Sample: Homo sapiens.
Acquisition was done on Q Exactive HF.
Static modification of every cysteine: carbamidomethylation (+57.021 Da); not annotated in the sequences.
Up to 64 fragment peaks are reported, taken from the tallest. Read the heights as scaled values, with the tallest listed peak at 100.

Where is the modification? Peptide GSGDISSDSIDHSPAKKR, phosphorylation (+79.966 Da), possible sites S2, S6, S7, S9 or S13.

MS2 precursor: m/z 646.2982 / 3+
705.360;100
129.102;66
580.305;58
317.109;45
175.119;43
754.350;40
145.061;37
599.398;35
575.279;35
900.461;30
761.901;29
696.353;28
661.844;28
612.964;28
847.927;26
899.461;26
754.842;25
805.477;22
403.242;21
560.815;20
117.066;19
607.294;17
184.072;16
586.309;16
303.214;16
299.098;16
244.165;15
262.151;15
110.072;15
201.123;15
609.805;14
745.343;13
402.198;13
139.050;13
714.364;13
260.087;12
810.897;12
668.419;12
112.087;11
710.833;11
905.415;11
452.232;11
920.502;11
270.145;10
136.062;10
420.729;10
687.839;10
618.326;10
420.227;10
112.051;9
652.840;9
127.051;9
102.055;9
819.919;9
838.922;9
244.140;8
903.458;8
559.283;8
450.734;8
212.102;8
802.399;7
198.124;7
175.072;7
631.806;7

Compatible with y7 2+ at 452.232 and y7 at 903.458: S13. Not compatible: S9. ion(s): y7 2+ at 452.232, y10 2+ at 609.805 and y7 at 903.458 | fits: S13 | does not fit: S7. y7 2+ at 452.232, y10 2+ at 609.805 and y12 2+ at 710.833 will fit S13 but will not fit S6. S13 carries the modification: GSGDISSDSIDHS[Phospho]PAKKR.

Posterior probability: 0.99
Assignments: 705.360: y13-H3PO4 2+, 317.109: b4, 175.119: y1, 754.350: y13 2+, 145.061: b2, 599.398: y5, 761.901: y14-H3PO4 2+, 661.844: y12-H3PO4 2+, 847.927: y16-H3PO4 2+, 754.842: y13 2+ iso1, 805.477: y7-H3PO4, 403.242: y7-H3PO4 2+, 560.815: y10-H3PO4 2+, 117.066: a2, 184.072: b3-H2O, 303.214: y2, 299.098: b4-H2O, 110.072: H immonium, 201.123: int IS, 609.805: y10 2+, 745.343: y13-H2O 2+, 260.087: int SGD, 810.897: y14 2+, 668.419: y6-H3PO4, 112.087: R-NH3 immonium, 710.833: y12 2+, 452.232: y7 2+, 920.502: y8-H3PO4, 618.326: y11-H3PO4 2+, 127.051: b2-H2O, 903.458: y7, 175.072: int SS